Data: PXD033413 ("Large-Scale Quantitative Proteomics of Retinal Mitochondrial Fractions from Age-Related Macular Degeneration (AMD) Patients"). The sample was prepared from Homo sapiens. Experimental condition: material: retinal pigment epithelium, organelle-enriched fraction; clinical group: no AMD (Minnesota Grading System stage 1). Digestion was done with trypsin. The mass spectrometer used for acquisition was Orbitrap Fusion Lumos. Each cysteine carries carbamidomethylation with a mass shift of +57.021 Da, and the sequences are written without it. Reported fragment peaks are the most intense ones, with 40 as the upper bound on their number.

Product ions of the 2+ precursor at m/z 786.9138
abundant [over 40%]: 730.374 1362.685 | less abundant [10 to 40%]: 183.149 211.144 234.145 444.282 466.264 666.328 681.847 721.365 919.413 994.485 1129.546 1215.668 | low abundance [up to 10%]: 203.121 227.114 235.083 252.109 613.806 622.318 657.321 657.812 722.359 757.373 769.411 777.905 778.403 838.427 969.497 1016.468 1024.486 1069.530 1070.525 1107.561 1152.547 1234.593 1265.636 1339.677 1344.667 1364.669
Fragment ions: 183.15 is a2, 211.14 is b2, 234.15 is y2, 444.28 is y4, 613.81 is b11++, 681.85 is y12++, 721.37 is y13-H2O++, 730.37 is y13++, 777.91 is precursor-H2O++, 778.40 is precursor-NH3++, 1024.49 is y9, 1129.55 is b10, 1152.55 is y10, 1265.64 is y11, 1339.68 is b12, 1344.67 is y12-H2O, 1362.69 is y12
Top hit: IPPLQADKEDPISK, carrying a sodium ion in place of a proton (+21.982 Da) at an undetermined site (confidence 0.90)